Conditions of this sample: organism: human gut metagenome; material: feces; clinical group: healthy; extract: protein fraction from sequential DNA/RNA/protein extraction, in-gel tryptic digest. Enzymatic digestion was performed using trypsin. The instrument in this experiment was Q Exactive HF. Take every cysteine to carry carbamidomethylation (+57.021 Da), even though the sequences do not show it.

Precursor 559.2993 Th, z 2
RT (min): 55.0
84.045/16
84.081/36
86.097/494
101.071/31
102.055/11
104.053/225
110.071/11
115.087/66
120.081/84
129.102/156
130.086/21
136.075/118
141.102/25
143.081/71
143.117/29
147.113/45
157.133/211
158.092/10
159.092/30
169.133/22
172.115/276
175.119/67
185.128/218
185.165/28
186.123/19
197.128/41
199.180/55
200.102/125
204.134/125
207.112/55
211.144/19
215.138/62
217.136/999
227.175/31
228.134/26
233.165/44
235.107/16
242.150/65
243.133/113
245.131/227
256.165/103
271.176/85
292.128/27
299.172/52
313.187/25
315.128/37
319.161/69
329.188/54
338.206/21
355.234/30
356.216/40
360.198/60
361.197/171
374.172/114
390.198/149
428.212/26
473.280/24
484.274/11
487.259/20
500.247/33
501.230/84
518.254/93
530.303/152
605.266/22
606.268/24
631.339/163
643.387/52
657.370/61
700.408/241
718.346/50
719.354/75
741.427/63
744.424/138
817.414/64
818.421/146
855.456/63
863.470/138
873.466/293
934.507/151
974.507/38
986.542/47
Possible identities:
1. MIELIQADGK - 0.50
2. MIELLQADGK - 0.50
Peak identities (first sequence):
84.045 E-H2O immonium
84.081 K-NH3 immonium
86.097 L/I immonium
101.071 Q immonium
102.055 E immonium
104.053 M immonium
129.102 y1-H2O
130.086 y1-NH3
147.113 y1
186.123 y2-H2O
199.180 int(LI-CO)
200.102 int(QA)
204.134 y2
215.138 int(IE-CO)
217.136 a2
227.175 int(LI)
242.150 int(IQ)
243.133 int(IE)
245.131 b2
313.187 int(IQA)
315.128 int(QAD)
319.161 y3
338.206 int(IEL-H2O)
355.234 int(LIQ)
356.216 int(IEL)
374.172 b3
390.198 y4
428.212 int(IQAD)
484.274 int(ELIQ)
487.259 b4
500.247 y5-H2O
501.230 y5-NH3
518.254 y5
631.339 y6
744.424 y7
855.456 y8-H2O
873.466 y8
986.542 y9
Further peaks fit a co-eluting peptide: ALAYGLGIGGAR (2+, m/z 559.82): y1 175.119, b2 185.128, b3 256.165, y4 360.198, y5 473.280, y6 530.303, y7 643.387, y8 700.408, y9 863.470, y10 934.507